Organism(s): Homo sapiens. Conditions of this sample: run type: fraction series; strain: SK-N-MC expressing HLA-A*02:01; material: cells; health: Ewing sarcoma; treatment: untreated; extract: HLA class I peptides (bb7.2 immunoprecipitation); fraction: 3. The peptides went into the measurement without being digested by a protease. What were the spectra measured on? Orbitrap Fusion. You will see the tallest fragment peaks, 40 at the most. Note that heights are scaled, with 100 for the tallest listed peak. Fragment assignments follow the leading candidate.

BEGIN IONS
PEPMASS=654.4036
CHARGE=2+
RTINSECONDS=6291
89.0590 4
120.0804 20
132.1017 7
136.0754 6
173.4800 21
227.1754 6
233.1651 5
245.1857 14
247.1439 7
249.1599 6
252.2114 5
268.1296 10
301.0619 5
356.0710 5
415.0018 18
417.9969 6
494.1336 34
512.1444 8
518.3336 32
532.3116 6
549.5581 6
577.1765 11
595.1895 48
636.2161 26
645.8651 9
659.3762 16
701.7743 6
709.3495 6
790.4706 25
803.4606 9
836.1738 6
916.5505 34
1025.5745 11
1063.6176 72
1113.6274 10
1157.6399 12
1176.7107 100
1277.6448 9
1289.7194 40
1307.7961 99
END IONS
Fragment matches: 132.1017 y1, 245.1857 y2, 790.4706 y7, 518.3336 b4, 803.4606 b7, 916.5505 b8, 1063.6176 b9, 532.3116 b9++, 1176.7107 b10, 227.1754 y2-H2O, 1307.7961 prec, 659.3762 int(PSTLFL), 120.0804 Imm-F, 136.0754 Imm-Y
Shortlist:
  KILYPSTLFLL (prob. 99%)
Theoretical neutral mass: 1306.7901 Da
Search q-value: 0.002
Organism: Homo sapiens
Residues whose order the peaks leave open: K1-Y4, P5-T7